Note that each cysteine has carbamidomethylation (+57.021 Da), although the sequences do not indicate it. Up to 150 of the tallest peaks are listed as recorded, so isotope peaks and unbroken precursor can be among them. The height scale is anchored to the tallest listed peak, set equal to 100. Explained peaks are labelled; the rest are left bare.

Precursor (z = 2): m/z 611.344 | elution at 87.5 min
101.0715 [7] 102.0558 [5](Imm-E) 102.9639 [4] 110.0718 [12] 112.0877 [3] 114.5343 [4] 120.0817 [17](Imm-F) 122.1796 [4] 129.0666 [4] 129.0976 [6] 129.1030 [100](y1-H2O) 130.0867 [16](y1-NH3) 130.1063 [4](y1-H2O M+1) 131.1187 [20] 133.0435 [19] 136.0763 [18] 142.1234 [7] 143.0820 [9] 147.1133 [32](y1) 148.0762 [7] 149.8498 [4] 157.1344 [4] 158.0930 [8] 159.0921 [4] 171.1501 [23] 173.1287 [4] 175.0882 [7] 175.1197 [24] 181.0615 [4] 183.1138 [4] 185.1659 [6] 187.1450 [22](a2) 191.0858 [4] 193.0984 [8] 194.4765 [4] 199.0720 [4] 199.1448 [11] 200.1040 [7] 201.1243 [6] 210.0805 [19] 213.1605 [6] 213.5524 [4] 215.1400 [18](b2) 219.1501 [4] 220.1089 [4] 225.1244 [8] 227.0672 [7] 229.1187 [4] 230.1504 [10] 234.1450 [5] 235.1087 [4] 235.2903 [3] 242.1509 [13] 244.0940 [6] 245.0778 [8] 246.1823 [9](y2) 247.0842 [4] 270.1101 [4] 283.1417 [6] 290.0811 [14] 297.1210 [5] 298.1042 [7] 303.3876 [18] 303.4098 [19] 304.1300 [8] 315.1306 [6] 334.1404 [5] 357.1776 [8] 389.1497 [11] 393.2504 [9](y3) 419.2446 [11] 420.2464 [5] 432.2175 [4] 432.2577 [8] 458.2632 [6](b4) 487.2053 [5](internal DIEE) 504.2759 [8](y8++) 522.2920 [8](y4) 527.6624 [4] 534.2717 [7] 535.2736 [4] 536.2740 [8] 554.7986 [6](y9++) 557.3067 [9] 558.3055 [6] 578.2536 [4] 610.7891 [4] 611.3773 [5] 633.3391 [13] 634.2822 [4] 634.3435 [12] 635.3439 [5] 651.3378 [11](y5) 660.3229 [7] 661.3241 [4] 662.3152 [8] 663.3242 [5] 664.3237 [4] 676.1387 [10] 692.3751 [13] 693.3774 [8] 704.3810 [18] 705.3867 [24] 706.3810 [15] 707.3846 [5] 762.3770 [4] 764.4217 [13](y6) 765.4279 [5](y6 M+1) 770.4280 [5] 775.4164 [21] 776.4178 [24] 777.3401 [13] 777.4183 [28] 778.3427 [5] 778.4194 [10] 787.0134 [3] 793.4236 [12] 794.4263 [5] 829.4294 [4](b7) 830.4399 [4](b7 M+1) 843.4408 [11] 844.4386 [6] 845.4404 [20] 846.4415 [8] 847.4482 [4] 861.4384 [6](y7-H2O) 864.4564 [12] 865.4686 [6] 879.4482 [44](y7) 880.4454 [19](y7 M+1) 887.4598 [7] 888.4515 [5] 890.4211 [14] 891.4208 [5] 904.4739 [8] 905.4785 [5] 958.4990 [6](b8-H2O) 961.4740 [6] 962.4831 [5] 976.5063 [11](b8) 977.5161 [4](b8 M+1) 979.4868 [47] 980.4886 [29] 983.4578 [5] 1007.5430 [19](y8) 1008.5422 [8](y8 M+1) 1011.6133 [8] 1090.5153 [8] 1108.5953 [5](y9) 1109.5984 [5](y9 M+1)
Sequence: LTKDIEEFVK
Conf.: 99%
Modified residues: none
Calculated mass: 1220.6653 Da
Matched intensity: 29%
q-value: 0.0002
Organism: Drosophila melanogaster
Measured neutral mass: 1220.673 Da
Order not fixed by the main ion series: none
Probable second peptide in the scan: EDAQAAVDLMR, charge 2, m/z 609.79; its peaks: y1 175.1197, b2 245.0778, y3 419.2446, y4 534.2717, y5 633.3391, y6 704.3810, y7 775.4164

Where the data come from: The biological source of the sample is Drosophila melanogaster. The protein sample was treated with trypsin for digestion. The peptide ions were fragmented by HCD.